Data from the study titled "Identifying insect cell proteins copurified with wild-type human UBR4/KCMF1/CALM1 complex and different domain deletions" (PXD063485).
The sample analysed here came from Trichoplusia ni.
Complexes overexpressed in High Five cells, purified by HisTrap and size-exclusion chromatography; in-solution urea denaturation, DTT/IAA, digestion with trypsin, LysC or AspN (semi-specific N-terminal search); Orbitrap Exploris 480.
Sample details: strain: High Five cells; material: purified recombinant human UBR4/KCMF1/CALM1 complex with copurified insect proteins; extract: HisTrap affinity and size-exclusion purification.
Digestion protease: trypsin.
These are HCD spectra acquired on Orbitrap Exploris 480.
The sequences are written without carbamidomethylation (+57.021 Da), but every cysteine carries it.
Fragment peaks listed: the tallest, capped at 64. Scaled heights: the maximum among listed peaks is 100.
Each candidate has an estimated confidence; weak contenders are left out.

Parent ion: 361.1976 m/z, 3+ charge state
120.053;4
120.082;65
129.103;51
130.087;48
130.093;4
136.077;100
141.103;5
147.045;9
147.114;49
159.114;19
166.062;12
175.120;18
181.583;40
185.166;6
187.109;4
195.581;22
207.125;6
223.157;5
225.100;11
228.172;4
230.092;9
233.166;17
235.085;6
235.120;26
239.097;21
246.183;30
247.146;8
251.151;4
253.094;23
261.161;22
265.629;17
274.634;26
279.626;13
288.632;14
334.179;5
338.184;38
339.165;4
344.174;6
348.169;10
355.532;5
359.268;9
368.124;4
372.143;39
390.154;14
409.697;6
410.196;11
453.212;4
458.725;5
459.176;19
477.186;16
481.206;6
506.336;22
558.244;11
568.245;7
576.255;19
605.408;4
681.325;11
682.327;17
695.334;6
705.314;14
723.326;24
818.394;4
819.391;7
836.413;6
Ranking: {"HDHSVFLVK": 0.99}
Monoisotopic mass: 1080.5716 Da; Explained intensity: 61%; Cleavages seen: 7 of 8; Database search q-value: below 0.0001
Ion assignments:
* 120.08 = immonium F
* 129.10 = y1-H2O
* 130.09 = y1-NH3
* 147.11 = y1
* 159.11 = int(SV-CO)
* 187.11 = int(SV)
* 195.58 = b3(2+)
* 225.10 = a2
* 228.17 = y2-H2O
* 230.09 = b4-H2O(2+)
* 233.17 = int(FL-CO)
* 235.09 = b2-H2O
* 239.10 = b4(2+)
* 246.18 = y2
* 247.15 = int(VF)
* 253.09 = b2
* 261.16 = int(FL)
* 279.63 = b5-H2O(2+)
* 288.63 = b5(2+)
* 334.18 = int(SVF)
* 359.27 = y3
* 372.14 = b3-H2O
* 390.15 = b3
* 459.18 = b4-H2O
* 477.19 = b4
* 506.34 = y4
* 558.24 = b5-H2O
* 576.26 = b5
* 605.41 = y5
* 695.33 = a6
* 705.31 = b6-H2O
* 723.33 = b6
* 818.39 = b7-H2O
* 836.41 = b7